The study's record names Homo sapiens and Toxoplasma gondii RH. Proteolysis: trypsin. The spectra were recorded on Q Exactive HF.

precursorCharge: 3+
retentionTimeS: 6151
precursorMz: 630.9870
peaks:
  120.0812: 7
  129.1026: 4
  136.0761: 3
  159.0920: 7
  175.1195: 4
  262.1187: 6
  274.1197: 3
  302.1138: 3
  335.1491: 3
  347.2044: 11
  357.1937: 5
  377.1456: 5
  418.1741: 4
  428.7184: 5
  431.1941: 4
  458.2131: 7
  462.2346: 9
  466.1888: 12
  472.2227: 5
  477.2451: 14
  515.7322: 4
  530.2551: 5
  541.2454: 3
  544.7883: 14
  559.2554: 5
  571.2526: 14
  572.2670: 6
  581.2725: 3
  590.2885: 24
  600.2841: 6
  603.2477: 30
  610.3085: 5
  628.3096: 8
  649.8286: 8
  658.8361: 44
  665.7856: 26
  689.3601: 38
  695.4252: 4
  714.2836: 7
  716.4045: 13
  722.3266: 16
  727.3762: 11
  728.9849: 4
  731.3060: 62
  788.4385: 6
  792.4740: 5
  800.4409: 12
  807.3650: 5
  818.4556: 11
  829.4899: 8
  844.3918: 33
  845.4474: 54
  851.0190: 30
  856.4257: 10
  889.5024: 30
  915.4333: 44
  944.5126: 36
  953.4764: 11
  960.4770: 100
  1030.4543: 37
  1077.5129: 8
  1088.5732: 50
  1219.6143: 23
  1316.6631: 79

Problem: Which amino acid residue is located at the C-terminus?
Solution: Arginine, R.

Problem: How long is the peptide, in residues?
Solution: Residues: 17.

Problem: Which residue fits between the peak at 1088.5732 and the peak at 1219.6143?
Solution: The difference is 131.0411, which corresponds to methionine (M), residue mass 131.0405.

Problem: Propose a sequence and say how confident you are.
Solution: VDFNVPMKDGVVQDATR - confident, 99%

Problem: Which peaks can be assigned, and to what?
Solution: y9 960.4770; y12 1316.6631; y8 845.4474; y10 1088.5732; y12++ 658.8361; y6 689.3601; y5 590.2885; y11 1219.6143; y10++ 544.7883; y3 347.2044; y4 462.2346; y12-H2O++ 649.8286; internal PMKDGV 628.3096; F immonium 120.0812; internal FN 262.1187; internal DFN 377.1456; internal PMK 357.1937; y11++ 610.3085; y9-NH3++ 472.2227; y1 175.1195
Looks chimeric with: GSDWLGDQDAIQHMC(+57.02)R/3 at m/z 630.28, with y2 335.1491; y3 466.1888; b5 559.2554; y4 603.2477; b7 731.3060; y6 844.3918; y7 915.4333; y8 1030.4543